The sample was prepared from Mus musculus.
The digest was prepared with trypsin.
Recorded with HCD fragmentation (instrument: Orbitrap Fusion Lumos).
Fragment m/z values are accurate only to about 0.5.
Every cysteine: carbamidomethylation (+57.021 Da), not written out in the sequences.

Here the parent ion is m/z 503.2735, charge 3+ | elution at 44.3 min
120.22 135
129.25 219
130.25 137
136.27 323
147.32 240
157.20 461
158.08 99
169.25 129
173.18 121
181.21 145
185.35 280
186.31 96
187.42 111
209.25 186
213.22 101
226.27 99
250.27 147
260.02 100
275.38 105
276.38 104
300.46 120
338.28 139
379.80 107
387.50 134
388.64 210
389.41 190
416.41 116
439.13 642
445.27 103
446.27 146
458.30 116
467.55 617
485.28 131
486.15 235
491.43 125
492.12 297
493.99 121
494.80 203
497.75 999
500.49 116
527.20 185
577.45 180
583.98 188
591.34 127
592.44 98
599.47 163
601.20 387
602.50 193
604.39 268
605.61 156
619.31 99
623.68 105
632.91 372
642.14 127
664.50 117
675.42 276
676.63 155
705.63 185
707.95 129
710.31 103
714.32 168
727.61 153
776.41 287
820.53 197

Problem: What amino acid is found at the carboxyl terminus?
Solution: Lysine [K].

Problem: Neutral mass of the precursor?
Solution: By the relation M = (m/z − 1.00728) × 3, M is 1506.799 Da.

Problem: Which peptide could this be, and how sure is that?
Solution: QPETYLTATDLKK
ID confidence: 99%
Alternative assignments: n/a

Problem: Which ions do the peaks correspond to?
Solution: 136.27 = immonium Y, 147.32 = y1, 275.38 = y2, 439.13 = b4-NH3, 445.27 = y8 2+, 577.45 = y10 2+, 601.20 = b5-H2O, 604.39 = y5, 619.31 = b5, 632.91 = y11-H2O 2+, 642.14 = y11 2+, 675.42 = y6, 776.41 = y7

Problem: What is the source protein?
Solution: Interphotoreceptor matrix proteoglycan 1 (Impg1, Q8R1W8), residues 347 to 359.